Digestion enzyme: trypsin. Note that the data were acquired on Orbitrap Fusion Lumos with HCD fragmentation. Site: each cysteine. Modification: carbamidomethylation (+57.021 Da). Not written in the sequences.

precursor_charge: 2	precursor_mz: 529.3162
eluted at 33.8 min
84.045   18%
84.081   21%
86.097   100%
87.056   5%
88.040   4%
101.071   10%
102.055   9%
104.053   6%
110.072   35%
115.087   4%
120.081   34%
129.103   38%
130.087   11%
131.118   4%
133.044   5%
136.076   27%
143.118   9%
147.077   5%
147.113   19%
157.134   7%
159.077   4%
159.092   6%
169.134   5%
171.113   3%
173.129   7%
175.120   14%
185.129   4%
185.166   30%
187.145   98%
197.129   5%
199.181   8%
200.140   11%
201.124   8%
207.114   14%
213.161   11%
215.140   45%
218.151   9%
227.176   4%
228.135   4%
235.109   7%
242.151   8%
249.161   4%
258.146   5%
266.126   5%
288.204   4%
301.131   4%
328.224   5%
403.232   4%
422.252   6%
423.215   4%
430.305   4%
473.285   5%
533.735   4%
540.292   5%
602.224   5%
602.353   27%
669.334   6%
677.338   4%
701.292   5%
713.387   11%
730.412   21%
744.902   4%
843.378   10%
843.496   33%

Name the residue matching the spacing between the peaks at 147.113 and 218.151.
The residue mass of alanine (A) is 71.037, which matches the gap of 71.038.

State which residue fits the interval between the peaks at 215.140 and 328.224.
With a residue mass of 113.084, leucine or isoleucine (L/I) matches the gap of 113.084.

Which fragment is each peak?
86.097 = immonium L/I, 187.145 = a2+, 215.140 = b2+, 129.103 = y1-H2O+, 843.496 = y8+, 185.166 = int(LV-CO), 602.353 = y6+, 730.412 = y7+, 84.081 = immonium K-NH3, 147.113 = y1+, 84.045 = immonium Q-NH3, 213.161 = int(LV), 130.087 = y1-NH3+, 200.140 = y2-H2O+, 713.387 = y7-NH3+, 101.071 = immonium Q, 143.118 = int(VA-CO), 218.151 = y2+, 242.151 = int(LQ), 201.124 = y2-NH3+, 199.181 = int(LL-CO), 422.252 = y8++, 197.129 = b2-H2O+, 328.224 = b3+, 88.040 = immonium D, 430.305 = y4+, 227.176 = int(LL), 171.113 = int(VA)

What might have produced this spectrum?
{"TLLQGDLVAK": 0.99}